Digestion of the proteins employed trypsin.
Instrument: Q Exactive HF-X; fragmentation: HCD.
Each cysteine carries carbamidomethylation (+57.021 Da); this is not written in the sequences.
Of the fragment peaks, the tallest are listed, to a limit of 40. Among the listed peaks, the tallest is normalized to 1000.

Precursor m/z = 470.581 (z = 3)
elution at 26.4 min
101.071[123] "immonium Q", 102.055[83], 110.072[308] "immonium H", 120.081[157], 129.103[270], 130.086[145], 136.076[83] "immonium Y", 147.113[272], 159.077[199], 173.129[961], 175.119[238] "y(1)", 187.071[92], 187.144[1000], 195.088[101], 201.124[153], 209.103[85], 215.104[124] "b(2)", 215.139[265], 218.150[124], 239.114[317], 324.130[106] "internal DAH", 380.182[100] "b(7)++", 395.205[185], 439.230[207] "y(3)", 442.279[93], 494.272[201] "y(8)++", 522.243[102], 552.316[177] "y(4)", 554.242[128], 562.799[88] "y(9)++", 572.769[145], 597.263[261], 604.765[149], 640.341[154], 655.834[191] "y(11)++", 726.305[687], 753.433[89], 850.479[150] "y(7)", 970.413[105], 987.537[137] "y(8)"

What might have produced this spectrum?
VDAHHAQVIYTR (near certain)